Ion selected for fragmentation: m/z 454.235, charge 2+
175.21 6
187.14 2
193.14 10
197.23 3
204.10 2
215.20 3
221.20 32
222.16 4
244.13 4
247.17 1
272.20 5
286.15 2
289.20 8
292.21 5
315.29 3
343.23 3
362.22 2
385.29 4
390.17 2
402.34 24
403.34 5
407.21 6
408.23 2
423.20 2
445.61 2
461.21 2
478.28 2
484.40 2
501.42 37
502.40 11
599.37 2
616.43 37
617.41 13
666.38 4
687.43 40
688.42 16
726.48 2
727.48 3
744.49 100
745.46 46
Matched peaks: 175.21 = y1 | 193.14 = a2 | 221.20 = b2 | 272.20 = y2-NH3 | 289.20 = y2 | 292.21 = b3 | 385.29 = y3-NH3 | 402.34 = y3 | 403.34 = y3 isotope | 407.21 = b4 | 408.23 = b4 isotope | 478.28 = a5 | 501.42 = y4 | 502.40 = y4 isotope | 599.37 = y5-NH3 | 616.43 = y5 | 617.41 = y5 isotope | 687.43 = y6 | 688.42 = y6 isotope | 726.48 = y7-H2O | 727.48 = y7-NH3 | 744.49 = y7 | 745.46 = y7 isotope
Proposed peptides:
1. YGADVINR, probability 99%
Calculated mass: 906.4559 Da
Bond coverage: 7 of 7

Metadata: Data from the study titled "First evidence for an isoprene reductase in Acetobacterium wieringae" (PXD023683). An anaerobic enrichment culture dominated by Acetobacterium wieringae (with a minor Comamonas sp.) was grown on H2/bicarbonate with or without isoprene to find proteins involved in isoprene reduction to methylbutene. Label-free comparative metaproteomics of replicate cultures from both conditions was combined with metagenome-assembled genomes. Conditions of this sample: organism: enrichment culture (Acetobacterium wieringae and Comamonas sp.); material: cells; medium: H2/bicarbonate minimal medium; treatment: no isoprene; time: 10 days. Digestion was done with trypsin. Instrument: Orbitrap Fusion Lumos (fragmentation by HCD). Low-resolution MS/MS; allow 0.5 m/z on fragment masses.